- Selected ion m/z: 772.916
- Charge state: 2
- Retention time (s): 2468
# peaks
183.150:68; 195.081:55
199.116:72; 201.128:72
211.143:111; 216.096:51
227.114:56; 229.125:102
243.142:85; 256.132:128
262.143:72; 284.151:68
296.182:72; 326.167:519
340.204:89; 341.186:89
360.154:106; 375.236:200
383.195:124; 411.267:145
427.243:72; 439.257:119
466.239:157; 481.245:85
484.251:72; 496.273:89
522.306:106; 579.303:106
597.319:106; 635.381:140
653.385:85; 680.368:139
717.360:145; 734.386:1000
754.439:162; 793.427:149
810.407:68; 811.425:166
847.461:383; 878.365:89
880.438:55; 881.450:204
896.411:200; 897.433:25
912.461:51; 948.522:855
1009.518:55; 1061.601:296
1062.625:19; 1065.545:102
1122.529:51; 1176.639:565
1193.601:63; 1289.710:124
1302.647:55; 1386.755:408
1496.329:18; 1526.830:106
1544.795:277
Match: GTPLDITLPFDLSR
Probability correct: 0.99
Modifications: none
Calculated monoisotopic mass: 1543.8246 Da
Cleavages seen: 8 of 13
Protein match: Leukotriene A(4) hydrolase (lta4h, A0A8P4G1J4)
Location: 81-94
Taxon: Dicentrarchus labrax
Identified fragments: int. PL-CO (183.150) | int. PL (211.143) | b3 (256.132) | int. PFD (360.154) | y3 (375.236) | int. PLDI (439.257) | b5-H2O (466.239) | y9-H2O++ (522.306) | b6-H2O (579.303) | b6 (597.319) | int. PLDITL (653.385) | b7-H2O (680.368) | y6-NH3 (717.360) | y6 (734.386) | y7 (847.461) | y8 (948.522) | y9 (1061.601) | y10 (1176.639) | y11 (1289.710) | y12 (1386.755)

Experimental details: Sample from Dicentrarchus labrax. Recorded for this sample: run type: pooled QC. Digestion of the proteins employed trypsin. Measurements were performed with TripleTOF 5600 as the instrument.